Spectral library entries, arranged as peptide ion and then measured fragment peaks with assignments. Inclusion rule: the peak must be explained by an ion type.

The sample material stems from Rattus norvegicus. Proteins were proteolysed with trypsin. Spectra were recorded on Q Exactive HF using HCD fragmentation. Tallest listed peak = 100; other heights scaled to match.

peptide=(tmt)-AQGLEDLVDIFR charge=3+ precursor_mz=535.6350
- 102.055[30] "immonium E"
- 120.081[70] "immonium F"
- 175.119[34] "y1+"
- 230.171[32] "whole tag"
- 301.207[12] "b1+"
- 305.160[14] "y2-NH3+"
- 429.266[33] "b2+"
- 435.270[36] "y3+"
- 486.283[100] "b3+"
- 550.292[67] "y4+"
- 571.375[14] "a4+"
- 599.369[51] "b4+"
- 649.369[61] "y5+"
- 728.406[14] "b5+"
- 762.451[20] "y6+"
- 843.443[80] "b6+"
- 877.479[32] "y7+"
- 956.531[12] "b7+"
- 1006.503[11] "y8+"
Estimated confidence: almost certain, 99%